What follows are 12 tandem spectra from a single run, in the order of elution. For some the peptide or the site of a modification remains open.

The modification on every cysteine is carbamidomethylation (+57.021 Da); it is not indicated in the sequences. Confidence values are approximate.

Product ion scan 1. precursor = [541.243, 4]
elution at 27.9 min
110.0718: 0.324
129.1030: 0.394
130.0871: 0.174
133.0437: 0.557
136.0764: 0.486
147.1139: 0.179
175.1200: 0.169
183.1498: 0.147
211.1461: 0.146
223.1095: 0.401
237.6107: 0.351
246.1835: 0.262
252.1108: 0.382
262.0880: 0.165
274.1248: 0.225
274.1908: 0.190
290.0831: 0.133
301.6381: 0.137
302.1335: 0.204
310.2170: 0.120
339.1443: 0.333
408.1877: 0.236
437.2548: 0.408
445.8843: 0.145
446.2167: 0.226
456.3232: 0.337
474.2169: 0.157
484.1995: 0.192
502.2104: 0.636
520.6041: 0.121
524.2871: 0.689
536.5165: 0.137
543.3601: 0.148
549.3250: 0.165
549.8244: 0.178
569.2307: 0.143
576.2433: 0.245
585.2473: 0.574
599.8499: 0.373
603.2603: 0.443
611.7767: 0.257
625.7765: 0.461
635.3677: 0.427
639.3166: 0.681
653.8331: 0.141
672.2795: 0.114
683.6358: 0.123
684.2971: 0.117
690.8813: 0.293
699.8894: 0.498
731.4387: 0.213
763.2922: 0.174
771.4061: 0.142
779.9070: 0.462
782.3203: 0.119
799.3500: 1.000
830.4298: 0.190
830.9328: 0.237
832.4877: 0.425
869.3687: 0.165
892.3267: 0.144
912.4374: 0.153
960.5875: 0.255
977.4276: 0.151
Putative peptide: unassigned

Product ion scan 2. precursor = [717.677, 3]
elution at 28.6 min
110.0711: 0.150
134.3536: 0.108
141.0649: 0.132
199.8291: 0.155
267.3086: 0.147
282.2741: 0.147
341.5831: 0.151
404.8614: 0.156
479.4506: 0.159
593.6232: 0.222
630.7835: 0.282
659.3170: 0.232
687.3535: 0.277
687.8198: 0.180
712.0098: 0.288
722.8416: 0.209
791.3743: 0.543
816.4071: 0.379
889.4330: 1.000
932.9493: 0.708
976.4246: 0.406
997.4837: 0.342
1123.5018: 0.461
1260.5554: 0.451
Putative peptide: no reliable match

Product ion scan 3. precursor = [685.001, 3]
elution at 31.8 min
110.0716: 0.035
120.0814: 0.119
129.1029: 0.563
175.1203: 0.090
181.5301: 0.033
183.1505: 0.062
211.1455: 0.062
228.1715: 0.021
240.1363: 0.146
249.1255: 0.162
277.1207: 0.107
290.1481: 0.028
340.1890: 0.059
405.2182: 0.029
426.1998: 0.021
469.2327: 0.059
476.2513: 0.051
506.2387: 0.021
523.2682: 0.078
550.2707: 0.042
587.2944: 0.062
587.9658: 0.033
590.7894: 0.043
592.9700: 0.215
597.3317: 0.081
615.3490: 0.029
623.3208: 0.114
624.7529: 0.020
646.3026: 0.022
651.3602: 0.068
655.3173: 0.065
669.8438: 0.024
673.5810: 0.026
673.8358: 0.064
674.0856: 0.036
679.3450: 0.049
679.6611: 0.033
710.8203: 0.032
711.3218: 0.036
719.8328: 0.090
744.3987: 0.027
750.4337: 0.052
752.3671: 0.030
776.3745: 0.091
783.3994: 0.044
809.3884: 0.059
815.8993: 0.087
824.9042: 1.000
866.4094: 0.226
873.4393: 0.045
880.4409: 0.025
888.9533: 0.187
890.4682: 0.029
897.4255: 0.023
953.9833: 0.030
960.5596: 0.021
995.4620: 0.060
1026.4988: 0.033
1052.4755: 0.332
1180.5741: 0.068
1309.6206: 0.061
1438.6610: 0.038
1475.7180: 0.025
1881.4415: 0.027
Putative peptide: FEKPLEEKGEGGEFSVDR 0.90
Assigned peaks:
immonium F: 120.0814
y1: 175.1203
int PL-CO: 183.1505
int PL: 211.1455
a2: 249.1255
b2: 277.1207
y2: 290.1481
int PLE: 340.1890
b3: 405.2182
int PLEE: 469.2327
y4: 476.2513
y15+++: 550.2707
y11++: 590.7894
y16+++: 592.9700
int PLEEK: 597.3317
b5: 615.3490
y5: 623.3208
y12-H2O++: 646.3026
y12++: 655.3173
y13-H2O++: 710.8203
y13-NH3++: 711.3218
y13++: 719.8328
b6: 744.3987
y6: 752.3671
y14++: 776.3745
y7: 809.3884
y15-H2O++: 815.8993
y15++: 824.9042
y8: 866.4094
b7: 873.4393
y16-NH3++: 880.4409
y16++: 888.9533
y9: 995.4620
y10: 1052.4755
y11: 1180.5741
y12: 1309.6206
y13: 1438.6610

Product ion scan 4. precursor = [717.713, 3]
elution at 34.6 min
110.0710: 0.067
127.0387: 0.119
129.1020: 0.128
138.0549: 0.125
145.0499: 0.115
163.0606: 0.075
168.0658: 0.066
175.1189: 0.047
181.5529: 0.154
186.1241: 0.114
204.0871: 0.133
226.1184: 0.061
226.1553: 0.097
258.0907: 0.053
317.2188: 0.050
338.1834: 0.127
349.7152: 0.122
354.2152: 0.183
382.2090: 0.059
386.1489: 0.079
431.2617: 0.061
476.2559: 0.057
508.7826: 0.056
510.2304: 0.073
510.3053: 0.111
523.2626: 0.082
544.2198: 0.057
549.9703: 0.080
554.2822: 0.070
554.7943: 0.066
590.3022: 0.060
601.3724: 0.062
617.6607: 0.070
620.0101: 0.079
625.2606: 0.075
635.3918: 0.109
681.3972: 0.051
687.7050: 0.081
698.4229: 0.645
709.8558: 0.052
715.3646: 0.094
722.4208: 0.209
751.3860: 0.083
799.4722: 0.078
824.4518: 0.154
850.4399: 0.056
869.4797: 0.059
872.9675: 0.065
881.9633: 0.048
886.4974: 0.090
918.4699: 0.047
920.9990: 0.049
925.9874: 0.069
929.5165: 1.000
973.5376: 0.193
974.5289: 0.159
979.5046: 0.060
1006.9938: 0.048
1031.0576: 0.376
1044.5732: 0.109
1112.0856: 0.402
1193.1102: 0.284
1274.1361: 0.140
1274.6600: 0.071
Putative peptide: PKQPLASPCQASSTPGLNKGL 0.90
Assigned peaks:
b2: 226.1553
y3: 317.2188
y7++: 349.7152
b3: 354.2152
int PGLN: 382.2090
int PCQ: 386.1489
y4: 431.2617
int PGLNK: 510.3053
int PCQAS: 544.2198
b10++: 554.2822
y6: 601.3724
b6: 635.3918
y7-NH3: 681.3972
y7: 698.4229
y14++: 715.3646
b7: 722.4208
y8: 799.4722
y9-NH3: 869.4797
y9: 886.4974
y10: 973.5376
b9: 979.5046
y11: 1044.5732

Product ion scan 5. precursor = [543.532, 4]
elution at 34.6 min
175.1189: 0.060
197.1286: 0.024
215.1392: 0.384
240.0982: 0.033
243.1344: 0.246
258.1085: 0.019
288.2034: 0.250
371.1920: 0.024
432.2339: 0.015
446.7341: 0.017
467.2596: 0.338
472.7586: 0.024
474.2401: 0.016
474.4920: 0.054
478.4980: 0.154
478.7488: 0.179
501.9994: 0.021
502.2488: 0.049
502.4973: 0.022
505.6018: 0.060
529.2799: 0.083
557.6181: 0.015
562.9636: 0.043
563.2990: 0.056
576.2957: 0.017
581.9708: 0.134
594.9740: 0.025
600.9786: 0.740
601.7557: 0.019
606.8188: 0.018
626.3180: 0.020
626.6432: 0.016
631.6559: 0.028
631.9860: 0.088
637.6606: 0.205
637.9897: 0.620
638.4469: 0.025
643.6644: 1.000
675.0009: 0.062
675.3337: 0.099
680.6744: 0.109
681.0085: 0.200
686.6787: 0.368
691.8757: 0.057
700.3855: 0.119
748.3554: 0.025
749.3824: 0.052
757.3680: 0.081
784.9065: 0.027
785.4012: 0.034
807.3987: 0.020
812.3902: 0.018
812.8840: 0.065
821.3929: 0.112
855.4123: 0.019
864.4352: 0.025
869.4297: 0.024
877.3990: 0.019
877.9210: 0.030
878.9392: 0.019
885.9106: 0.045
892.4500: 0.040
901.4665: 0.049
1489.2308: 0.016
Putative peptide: LEQGGTADGLRERELEEIR 0.95
Assigned peaks:
y1: 175.1189
a2: 215.1392
int EQ-H2O: 240.0982
b2: 243.1344
int EQ: 258.1085
y2: 288.2034
b3: 371.1920
y11+++: 467.2596
y7++: 472.7586
y12+++: 505.6018
y13+++: 529.2799
y14+++: 562.9636
y14+++ M+1: 563.2990
y15+++: 581.9708
y16+++: 600.9786
y9-NH3++: 606.8188
y17+++: 643.6644
y18+++: 686.6787
y11-NH3++: 691.8757
y11++: 700.3855
b14-NH3++: 748.3554
y12-NH3++: 749.3824
y13-NH3++: 784.9065
y13-NH3++ M+1: 785.4012
b16-NH3++: 869.4297
y16-NH3++: 892.4500

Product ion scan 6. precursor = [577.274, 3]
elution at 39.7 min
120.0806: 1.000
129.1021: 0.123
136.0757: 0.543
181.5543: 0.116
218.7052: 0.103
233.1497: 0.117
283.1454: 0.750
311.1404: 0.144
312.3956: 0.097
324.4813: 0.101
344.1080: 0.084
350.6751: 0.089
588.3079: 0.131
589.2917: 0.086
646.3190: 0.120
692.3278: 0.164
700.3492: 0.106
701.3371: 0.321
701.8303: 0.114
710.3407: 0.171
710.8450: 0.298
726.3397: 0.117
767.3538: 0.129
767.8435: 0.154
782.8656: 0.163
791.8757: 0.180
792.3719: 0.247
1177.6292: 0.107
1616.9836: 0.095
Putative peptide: FYEDYQEKSGLHTL 0.85
Assigned peaks:
immonium F: 120.0806
immonium Y: 136.0757
y2: 233.1497
a2: 283.1454
b2: 311.1404
y10++: 588.3079
y12-H2O++: 701.3371
y12-NH3++: 701.8303
y12++: 710.3407
y13-H2O++: 782.8656
y13++: 791.8757
y13++ M+1: 792.3719

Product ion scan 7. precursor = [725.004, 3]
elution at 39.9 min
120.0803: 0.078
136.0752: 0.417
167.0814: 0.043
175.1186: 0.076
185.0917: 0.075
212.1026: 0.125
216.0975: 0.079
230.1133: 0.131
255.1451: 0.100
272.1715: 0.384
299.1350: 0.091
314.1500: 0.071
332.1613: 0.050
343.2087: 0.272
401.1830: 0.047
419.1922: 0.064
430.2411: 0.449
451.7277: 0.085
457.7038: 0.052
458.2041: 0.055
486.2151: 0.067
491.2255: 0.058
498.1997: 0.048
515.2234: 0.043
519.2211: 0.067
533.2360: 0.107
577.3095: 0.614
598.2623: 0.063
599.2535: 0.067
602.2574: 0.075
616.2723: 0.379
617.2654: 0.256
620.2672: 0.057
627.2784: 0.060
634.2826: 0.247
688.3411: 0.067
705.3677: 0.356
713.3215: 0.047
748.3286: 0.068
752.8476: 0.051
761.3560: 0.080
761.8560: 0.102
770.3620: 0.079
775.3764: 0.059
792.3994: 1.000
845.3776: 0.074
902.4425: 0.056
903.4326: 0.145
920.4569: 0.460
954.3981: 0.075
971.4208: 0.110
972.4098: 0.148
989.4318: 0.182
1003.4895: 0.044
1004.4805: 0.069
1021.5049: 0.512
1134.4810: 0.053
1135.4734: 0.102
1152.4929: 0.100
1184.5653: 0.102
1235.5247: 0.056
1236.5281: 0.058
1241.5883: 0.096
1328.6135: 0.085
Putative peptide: none found

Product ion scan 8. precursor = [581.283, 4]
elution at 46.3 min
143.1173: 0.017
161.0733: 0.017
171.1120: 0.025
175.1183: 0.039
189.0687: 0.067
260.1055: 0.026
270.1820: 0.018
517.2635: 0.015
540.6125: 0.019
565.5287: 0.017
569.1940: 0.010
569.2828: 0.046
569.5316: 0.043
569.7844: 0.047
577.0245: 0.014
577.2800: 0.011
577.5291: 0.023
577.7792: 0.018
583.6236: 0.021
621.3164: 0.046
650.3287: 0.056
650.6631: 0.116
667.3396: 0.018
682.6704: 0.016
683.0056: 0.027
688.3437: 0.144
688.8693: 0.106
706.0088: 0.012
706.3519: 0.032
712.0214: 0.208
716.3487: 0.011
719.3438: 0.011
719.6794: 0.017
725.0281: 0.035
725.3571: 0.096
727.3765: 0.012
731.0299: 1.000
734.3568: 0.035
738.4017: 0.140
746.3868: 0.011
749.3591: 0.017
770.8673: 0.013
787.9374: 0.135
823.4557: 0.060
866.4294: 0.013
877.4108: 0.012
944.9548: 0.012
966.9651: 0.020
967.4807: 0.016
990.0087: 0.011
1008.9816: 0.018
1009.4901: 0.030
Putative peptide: MGANSLERMGLERMGANSLER 0.95
Assigned peaks:
int GL-CO: 143.1173
a2: 161.0733
int GL: 171.1120
y1: 175.1183
b2: 189.0687
b3: 260.1055
y9++: 517.2635
y14+++: 540.6125
precursor-NH3++++: 577.0245
precursor-NH3++++ M+1: 577.2800
precursor-NH3++++ M+2: 577.5291
precursor-NH3++++ M+3: 577.7792
y15+++: 583.6236
y16+++: 621.3164
y17+++: 650.3287
y17+++ M+1: 650.6631
y18+++: 688.3437
y19+++: 712.0214
y20+++: 731.0299
y7: 746.3868
y8: 877.4108

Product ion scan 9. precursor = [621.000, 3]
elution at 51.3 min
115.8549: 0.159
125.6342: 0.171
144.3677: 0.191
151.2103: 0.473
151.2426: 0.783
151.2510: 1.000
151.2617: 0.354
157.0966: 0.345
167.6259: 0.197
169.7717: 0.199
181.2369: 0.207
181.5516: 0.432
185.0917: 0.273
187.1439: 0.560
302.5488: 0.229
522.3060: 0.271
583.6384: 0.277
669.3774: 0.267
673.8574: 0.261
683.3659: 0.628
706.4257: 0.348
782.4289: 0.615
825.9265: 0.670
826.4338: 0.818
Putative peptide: LPSPTPENKDLFFVTR 0.90
Assigned peaks:
y4: 522.3060
y5: 669.3774
y11++: 683.3659
y14++: 825.9265
y14++ M+1: 826.4338

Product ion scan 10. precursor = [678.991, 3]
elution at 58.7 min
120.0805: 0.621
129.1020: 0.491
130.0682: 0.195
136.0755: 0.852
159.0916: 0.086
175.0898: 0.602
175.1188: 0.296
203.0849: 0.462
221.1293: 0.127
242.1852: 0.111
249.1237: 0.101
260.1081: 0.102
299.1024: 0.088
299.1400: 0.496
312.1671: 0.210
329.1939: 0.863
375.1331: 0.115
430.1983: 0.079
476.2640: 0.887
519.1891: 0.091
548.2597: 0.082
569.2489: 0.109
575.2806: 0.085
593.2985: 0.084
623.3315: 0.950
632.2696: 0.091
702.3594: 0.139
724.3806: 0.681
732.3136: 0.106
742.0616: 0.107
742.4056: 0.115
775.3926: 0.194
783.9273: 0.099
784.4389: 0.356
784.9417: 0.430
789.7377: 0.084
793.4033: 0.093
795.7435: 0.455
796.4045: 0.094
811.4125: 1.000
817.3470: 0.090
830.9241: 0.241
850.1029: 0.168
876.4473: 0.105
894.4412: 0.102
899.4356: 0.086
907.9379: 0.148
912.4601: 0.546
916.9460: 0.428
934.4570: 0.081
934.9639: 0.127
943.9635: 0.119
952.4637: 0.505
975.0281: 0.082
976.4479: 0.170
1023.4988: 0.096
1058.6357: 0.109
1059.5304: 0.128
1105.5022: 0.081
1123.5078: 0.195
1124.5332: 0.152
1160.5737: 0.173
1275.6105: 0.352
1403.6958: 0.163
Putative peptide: SRAASVGRCSM(ox)PEGPFPGR 0.60
Assigned peaks:
immonium F: 120.0805
y1: 175.1188
y3-NH3: 312.1671
y3: 329.1939
y4: 476.2640

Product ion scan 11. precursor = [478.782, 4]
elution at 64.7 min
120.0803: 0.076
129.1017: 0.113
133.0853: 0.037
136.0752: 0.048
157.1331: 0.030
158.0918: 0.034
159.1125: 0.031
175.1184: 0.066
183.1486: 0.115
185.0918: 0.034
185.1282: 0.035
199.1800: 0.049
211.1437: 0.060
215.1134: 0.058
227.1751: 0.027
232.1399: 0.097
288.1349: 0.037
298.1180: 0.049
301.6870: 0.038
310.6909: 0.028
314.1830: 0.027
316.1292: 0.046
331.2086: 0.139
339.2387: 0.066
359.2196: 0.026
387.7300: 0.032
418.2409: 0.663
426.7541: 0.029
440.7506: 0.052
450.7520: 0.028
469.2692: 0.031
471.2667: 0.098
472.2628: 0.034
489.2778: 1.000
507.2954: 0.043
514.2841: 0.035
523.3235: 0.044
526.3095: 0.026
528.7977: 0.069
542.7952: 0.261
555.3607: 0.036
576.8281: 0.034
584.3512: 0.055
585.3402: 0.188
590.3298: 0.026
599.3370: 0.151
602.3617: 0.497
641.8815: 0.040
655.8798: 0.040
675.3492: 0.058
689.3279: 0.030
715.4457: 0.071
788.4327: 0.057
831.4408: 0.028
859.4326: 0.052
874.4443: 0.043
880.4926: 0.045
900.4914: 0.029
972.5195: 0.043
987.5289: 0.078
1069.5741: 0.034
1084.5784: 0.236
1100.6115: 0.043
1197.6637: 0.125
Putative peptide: PIKPSPPYFGLLLASVGR 0.90
Assigned peaks:
immonium F: 120.0803
immonium Y: 136.0752
int LA-CO: 157.1331
y1-NH3: 158.0918
y1: 175.1184
a2: 183.1486
int PS: 185.0918
int LA: 185.1282
int LL-CO: 199.1800
b2: 211.1437
y2-NH3: 215.1134
int LL: 227.1751
y2: 232.1399
y6++: 301.6870
b6++: 310.6909
y3-NH3: 314.1830
y3: 331.2086
b3: 339.2387
b7++: 359.2196
y4: 418.2409
b8++: 440.7506
y5-H2O: 471.2667
y5: 489.2778
b9++: 514.2841
b5: 523.3235
b10++: 542.7952
y6-H2O: 584.3512
y6-NH3: 585.3402
b11-H2O++: 590.3298
b11++: 599.3370
y6: 602.3617
b12++: 655.8798
int PPYFGL: 675.3492
int PSPPYF: 689.3279
y7: 715.4457
b8: 880.4926
b10: 1084.5784
b11: 1197.6637

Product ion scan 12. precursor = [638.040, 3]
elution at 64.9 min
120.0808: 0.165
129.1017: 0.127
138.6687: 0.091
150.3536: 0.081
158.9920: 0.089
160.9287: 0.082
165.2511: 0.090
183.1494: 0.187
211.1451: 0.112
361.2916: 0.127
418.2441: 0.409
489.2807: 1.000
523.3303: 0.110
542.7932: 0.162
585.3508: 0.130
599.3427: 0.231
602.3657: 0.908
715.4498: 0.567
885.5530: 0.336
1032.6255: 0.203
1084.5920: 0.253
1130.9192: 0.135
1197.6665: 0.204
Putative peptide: PIKPSPPYFGLLLASVGR 0.90
Assigned peaks:
immonium F: 120.0808
a2: 183.1494
b2: 211.1451
y4: 418.2441
y5: 489.2807
b5: 523.3303
b10++: 542.7932
b11++: 599.3427
y6: 602.3657
y7: 715.4498
y9: 885.5530
y10: 1032.6255
b10: 1084.5920
b11: 1197.6665

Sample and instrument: Sampled organism(s): Homo sapiens. The study asks whether N-terminal cysteine proteins are acetylated by NatA or oxidised by the oxygen-sensing enzyme ADO. Here, FLAG-tagged JunB was immunoprecipitated from ADO knockout HAP1 cells treated with control siRNA or siRNA against NAA10 or NAA20, with two biological replicates each. The JunB N-terminal acetylation status was then determined by LC-MS/MS. Proteolytic enzyme: trypsin. MS2 spectra: HCD, acquired on Orbitrap Eclipse.